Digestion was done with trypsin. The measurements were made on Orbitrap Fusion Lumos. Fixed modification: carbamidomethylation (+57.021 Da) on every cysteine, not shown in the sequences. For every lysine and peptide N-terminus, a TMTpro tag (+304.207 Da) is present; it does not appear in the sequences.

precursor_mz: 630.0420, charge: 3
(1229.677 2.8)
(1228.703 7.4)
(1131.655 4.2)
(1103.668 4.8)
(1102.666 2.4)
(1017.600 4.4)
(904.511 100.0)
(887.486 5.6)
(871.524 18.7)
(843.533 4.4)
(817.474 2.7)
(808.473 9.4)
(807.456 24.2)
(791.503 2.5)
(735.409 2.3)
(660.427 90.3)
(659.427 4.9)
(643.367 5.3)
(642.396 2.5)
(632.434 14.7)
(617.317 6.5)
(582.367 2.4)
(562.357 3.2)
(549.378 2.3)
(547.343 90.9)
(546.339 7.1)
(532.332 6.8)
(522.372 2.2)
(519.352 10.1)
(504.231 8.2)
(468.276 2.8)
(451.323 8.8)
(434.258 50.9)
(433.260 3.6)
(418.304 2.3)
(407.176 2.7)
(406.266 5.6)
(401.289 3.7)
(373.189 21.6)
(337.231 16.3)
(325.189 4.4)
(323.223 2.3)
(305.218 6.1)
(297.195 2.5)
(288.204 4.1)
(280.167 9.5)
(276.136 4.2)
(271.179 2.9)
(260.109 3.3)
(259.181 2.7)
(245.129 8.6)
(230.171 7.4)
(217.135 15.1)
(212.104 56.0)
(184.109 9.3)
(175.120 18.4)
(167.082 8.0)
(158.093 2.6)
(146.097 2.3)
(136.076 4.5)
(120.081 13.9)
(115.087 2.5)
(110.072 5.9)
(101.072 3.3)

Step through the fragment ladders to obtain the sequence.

Precursor m/z 630.0420 at 3+ works out to 1887.104 Da neutral mass.

y series, C-terminal residue first, counted from water plus a proton (19.018):
y1 175.120: +156.102 = R
y2 288.204: +113.084 = L/I
y3 401.289: +113.085 = L/I
y4 532.332: +131.043 = M
y6 807.456: +275.124 = perhaps F + Q (order unknown)
y7 904.511: +97.055 = P
y8 1017.600: +113.089 = L/I
Gap between the last y ion and the whole peptide (MH+): 870.51 = a gap, left open

b ladder, starting at 1.007 for a proton, read from the N-terminus:
b1 434.258: +433.251 = E with the terminal +304.21
b2 547.343: +113.085 = L/I
b3 660.427: +113.084 = L/I
b5 871.524: +211.097 = perhaps N + P (order unknown)

Result: ELL<211.097>LP<275.124>MLLR, incomplete where a mass is shown. Mass does not tell L from I, so L stands for either.

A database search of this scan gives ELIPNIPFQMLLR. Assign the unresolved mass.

- PN: calculated 211.096, observed 211.097
- FQ: calculated 275.127, observed 275.124
The whole peptide comes to 1887.098 Da, against 1887.104 measured.

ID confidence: secure, 99%
Assigned peaks: 101.072 -> imm(Q); 120.081 -> imm(F); 158.093 -> y1-17; 175.120 -> y1; 184.109 -> internal PN-28; 212.104 -> internal PN; 217.135 -> internal PF-28; 245.129 -> internal PF; 260.109 -> internal QM; 271.179 -> y2-17; 276.136 -> internal FQ; 288.204 -> y2; 305.218 -> cleaved tag; 325.189 -> internal IPN; 373.189 -> internal PFQ; 401.289 -> y3; 406.266 -> a1; 407.176 -> internal FQM; 434.258 -> b1; 504.231 -> internal PFQM; 519.352 -> a2; 532.332 -> y4; 547.343 -> b2; 617.317 -> internal PFQML; 632.434 -> a3; 643.367 -> y5-17; 660.427 -> b3; 807.456 -> y6; 843.533 -> a5; 871.524 -> b5; 887.486 -> y7-17; 904.511 -> y7; 1017.600 -> y8